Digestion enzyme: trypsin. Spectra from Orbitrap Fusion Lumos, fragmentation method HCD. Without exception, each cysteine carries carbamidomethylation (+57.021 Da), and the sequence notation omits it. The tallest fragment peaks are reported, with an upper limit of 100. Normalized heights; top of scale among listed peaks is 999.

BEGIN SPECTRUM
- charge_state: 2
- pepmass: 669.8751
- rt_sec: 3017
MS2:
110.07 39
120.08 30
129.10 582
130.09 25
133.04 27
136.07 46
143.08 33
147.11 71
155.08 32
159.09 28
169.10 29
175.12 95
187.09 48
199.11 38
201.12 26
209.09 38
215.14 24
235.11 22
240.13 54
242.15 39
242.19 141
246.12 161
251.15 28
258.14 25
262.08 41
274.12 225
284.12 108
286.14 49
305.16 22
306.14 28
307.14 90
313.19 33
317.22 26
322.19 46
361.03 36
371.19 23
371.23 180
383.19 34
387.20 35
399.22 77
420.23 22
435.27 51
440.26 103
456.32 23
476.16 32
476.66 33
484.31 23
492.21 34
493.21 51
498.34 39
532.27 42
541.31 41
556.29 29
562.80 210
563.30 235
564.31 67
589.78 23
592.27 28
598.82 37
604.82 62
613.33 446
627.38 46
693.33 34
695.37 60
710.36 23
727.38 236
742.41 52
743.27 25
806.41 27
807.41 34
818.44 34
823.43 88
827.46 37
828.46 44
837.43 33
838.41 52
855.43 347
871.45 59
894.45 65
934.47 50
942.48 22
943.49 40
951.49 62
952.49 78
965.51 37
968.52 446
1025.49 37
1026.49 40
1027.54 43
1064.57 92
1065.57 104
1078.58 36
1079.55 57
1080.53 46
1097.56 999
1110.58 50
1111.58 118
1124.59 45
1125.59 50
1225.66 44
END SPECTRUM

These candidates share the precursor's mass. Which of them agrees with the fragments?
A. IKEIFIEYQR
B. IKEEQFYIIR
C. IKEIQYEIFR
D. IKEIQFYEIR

The answer is C. Tally of matched b and y ions: 9 for A, 7 for B, 13 for C and 10 for D.

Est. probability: 99%
Labelled peaks:
ion	m/z
immonium F	120.08
immonium Y	136.07
y1	175.12
int KE-H2O	240.13
int IQ	242.15
b2	242.19
int KE	258.14
y2-NH3	305.16
y2	322.19
int EIQ	371.19
b3	371.23
y3	435.27
a4	456.32
b4	484.31
y4	564.31
y9-NH3^2+	604.82
y9^2+	613.33
y5	727.38
y6-H2O	837.43
y6-NH3	838.41
y6	855.43
y7-NH3	951.49
y7	968.52
y8-H2O	1079.55
y8-NH3	1080.53
y8	1097.56
y9	1225.66